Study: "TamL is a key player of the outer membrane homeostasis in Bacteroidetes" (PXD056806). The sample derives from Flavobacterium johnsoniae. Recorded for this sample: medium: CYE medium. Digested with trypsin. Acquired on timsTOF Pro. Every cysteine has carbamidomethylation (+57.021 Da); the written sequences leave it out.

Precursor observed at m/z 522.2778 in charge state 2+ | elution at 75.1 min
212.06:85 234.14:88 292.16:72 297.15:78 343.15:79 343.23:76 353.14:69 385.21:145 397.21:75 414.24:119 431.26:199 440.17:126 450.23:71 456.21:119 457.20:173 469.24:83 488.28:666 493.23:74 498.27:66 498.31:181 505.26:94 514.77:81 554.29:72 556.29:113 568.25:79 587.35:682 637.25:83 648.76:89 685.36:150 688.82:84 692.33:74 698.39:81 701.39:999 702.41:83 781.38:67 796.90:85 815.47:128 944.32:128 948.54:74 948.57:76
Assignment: DNINVGGQVK
Posterior probability: 90%
Mods: none; Chemical formula: C43H74N14O16; Calculated monoisotopic mass: 1042.5407 Da; Termini: one end was not made by the enzyme; Order not fixed by the main ion series: D1-I3, G7-K10
Assigned peaks:
- y7, 701.39
- y6, 587.35
- y5, 488.28
- y4, 431.26
- b4, 457.20
- b4-NH3, 440.17
- y4-NH3, 414.24